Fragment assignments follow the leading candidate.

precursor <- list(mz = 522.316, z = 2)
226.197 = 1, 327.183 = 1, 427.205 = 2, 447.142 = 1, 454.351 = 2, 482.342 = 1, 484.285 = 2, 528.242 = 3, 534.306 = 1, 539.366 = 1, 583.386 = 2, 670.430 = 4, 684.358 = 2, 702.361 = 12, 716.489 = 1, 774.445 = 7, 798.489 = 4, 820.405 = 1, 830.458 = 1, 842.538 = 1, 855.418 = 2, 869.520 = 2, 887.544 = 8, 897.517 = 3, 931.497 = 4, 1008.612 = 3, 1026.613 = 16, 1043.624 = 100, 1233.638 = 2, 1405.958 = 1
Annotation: y7 at 774.445, y8 at 887.544, b4 at 482.342, b5 at 583.386, b6 at 670.430, b7 at 798.489, b8 at 869.520, a4 at 454.351
Rank 1: RLLVTSQAR (prob. 0.90)
PTMs: none
Formula: C44H82N16O13
Monoisotopic mass: 1042.6247 Da
Share of listed intensity explained: 15%
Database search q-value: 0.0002
Protein: E3 ubiquitin-protein ligase UBR4 (UBR4, Q5T4S7)
Taxon: Homo sapiens

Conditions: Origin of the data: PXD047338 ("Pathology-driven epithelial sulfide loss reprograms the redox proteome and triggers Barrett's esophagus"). Taxonomy: Homo sapiens. Recorded for this sample: material: esophageal biopsy. The protein sample was treated with trypsin for digestion. The experiment used timsTOF Pro 2 as its mass spectrometer.